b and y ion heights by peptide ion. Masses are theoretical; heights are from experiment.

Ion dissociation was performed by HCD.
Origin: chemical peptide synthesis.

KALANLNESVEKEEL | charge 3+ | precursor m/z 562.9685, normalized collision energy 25
647.3246(100) "y5"
778.4017(95) "b14^2"
833.4251(58) "y7"
746.3931(53) "y6"
132.1019(44) "y1"
427.7402(44) "b8^2"
611.3875(42) "b6"
498.3035(34) "b5"
725.4304(34) "b7"
713.8804(25) "b13^2"
854.4730(25) "b8"
962.4677(21) "y8"
518.2820(20) "y4"
373.7002(18) "y6^2"
941.5051(18) "b9"
471.2562(16) "b9^2"
384.2605(14) "b4"
363.2189(12) "b7^2"
313.2234(10) "b3"
417.2162(9) "y7^2"
200.1394(6) "b2"
306.1974(6) "b6^2"
1040.5735(6) "b10"
1076.5106(6) "y9"
481.7375(4) "y8^2"
538.7590(4) "y9^2"
649.3591(3) "b12^2"
1169.6161(3) "b11"

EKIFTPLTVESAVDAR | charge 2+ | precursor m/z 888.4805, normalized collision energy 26
1157.6161(100) "y11"
1158.6405(46) "b10"
371.2289(27) "b3"
619.3450(27) "b5"
1258.6637(27) "y12"
246.1561(23) "y2"
1405.7322(23) "y13"
518.2973(15) "b4"
258.1448(12) "b2"
947.4792(12) "y9"
846.4316(8) "y8"
1518.8163(8) "y14"
618.3206(4) "y6"
747.3632(4) "y7"

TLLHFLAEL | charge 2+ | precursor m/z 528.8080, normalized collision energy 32
132.1019(100) "y1"
612.3504(70) "b5"
796.4716(66) "b7"
725.4344(59) "b6"
465.2820(43) "b4"
925.5142(38) "b8"
215.1390(14) "b2"
261.1445(7) "y2"
842.4771(6) "y7"
306.6788(3) "b5^2"

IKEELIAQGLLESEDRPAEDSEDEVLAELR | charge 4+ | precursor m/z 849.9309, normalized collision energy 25
601.3668(100) "y5"
488.2827(82) "y4"
1349.1405(40) "b24^2"
1094.9956(37) "y19^2"
1030.4744(31) "y18^2"
700.4352(30) "y6"
1151.5377(26) "y20^2"
417.2456(24) "y3"
944.5048(21) "y8"
912.9887(17) "b16^2"
1095.6409(17) "b10"
288.2030(16) "y2"
899.7628(16) "b24^3"
726.4396(15) "b6"
1284.6193(15) "b23^2"
1398.6747(15) "b25^2"
982.5568(13) "b9"
829.4778(12) "y7"
1227.1057(12) "b22^2"
1061.5549(11) "b19^2"
856.7486(10) "b23^3"
548.3240(9) "b10^2"
613.3555(9) "b5"
1119.0685(9) "b20^2"
491.7820(8) "b9^2"
922.4371(8) "y16^2"
986.9584(8) "y17^2"
1162.5845(8) "b21^2"
997.0337(7) "b18^2"
175.1190(6) "y1"
301.1870(6) "y5^2"
604.8661(6) "b11^2"
669.3874(6) "b12^2"
797.4767(6) "b7"
925.5353(6) "b8"
1236.5905(6) "y22^2"
500.2715(5) "b4"
350.7213(4) "y6^2"
712.9034(4) "b13^2"
891.0946(4) "y24^3"
932.7856(4) "b25^3"
1208.7249(4) "b11"
242.1863(3) "b2"
777.4247(3) "b14^2"
786.8730(3) "y14^2"
864.9236(3) "y15^2"
1073.5474(3) "y9"
463.2713(2) "b8^2"
746.3814(2) "b20^3"
768.0275(2) "y20^3"
775.3920(2) "b21^3"
818.4062(2) "b22^3"
834.9382(2) "b15^2"
1160.5793(2) "y10"
1208.0797(2) "y21^2"
1275.6063(2) "y11"
1337.7675(2) "b12"
472.7560(1) "y8^2"
537.2773(1) "y9^2"
928.7893(1) "y25^3"
1336.1383(1) "y24^2"

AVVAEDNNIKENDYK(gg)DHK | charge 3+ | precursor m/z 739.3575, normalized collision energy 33
171.1128(100) "b2"
973.9456(96) "y15^2"
1023.4798(72) "y16^2"
284.1717(45) "y2"
938.4270(42) "y14^2"
1290.6073(34) "y9"
873.9057(33) "y13^2"
1162.5123(31) "y8"
270.1812(29) "b3"
1033.4697(27) "y7"
804.3999(22) "y5"
816.3923(17) "y12^2"
399.1987(13) "y3"
641.3365(12) "y4"
919.4268(12) "y6"
147.1128(9) "y1"
702.3493(7) "y10^2"
759.3708(7) "y11^2"

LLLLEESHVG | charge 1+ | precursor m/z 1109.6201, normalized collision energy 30
935.5197(100) "b8"
1034.5880(92) "b9"
312.1666(91) "y3"
340.2595(72) "b3"
227.1754(68) "b2"
399.1987(65) "y4"
528.2413(34) "y5"
798.4608(34) "b7"
657.2839(28) "y6"
711.4287(27) "b6"
883.4520(21) "y8"
582.3861(20) "b5"
453.3435(19) "b4"
770.3679(16) "y7"

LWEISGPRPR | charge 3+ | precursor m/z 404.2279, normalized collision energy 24
456.2565(100) "y8^2"
549.2961(70) "y9^2"
391.7352(13) "y7^2"
272.1717(12) "y2"
300.1707(8) "b2"
335.1932(3) "y6^2"
669.3791(1) "y6"

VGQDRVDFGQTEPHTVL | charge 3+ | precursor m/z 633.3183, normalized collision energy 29
566.3297(100) "y5"
770.3792(85) "b7"
974.4690(54) "b9"
899.9396(51) "y16^2"
796.4199(41) "y7"
917.4476(33) "b8"
157.0972(27) "b2"
132.1019(25) "y1"
556.2838(20) "b5"
385.6932(18) "b7^2"
1102.5276(18) "b10"
469.2769(17) "y4"
834.3923(17) "b15^2"
487.7382(16) "b9^2"
871.4288(16) "y15^2"
981.5000(16) "y9"
551.7675(15) "b10^2"
695.3723(12) "y6"
655.3522(11) "b6"
807.3995(9) "y14^2"
285.1557(8) "b3"
924.4785(8) "y8"
231.1703(7) "y2"
459.2274(5) "b8^2"
602.2913(5) "b11^2"
783.8684(5) "b14^2"
400.1827(4) "b4"
749.8860(4) "y13^2"
278.6455(3) "b5^2"
398.7136(3) "y7^2"

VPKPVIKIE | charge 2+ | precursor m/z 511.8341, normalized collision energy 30
698.4447(100) "y6"
462.2999(51) "y8^2"
438.3075(42) "b8^2"
413.7735(31) "y7^2"
148.0604(29) "y1"
197.1284(26) "b2"
325.2234(26) "b3"
826.5397(21) "y7"
261.1445(18) "y2"
762.5236(14) "b7"
349.7260(8) "y6^2"
634.4286(8) "b6"
381.7654(7) "b7^2"
923.5924(7) "y8"
502.3235(6) "y4"
521.3446(4) "b5"
601.3920(4) "y5"

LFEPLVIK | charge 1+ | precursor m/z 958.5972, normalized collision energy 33
569.4021(100) "y5"
699.4076(40) "b6"
261.1598(34) "b2"
600.3392(33) "b5"
359.2653(24) "y3"
390.2024(23) "b3"
487.2551(22) "b4"
260.1969(16) "y2"
698.4447(10) "y6"
812.4916(9) "b7"
147.1128(8) "y1"
845.5131(5) "y7"
472.3493(4) "y4"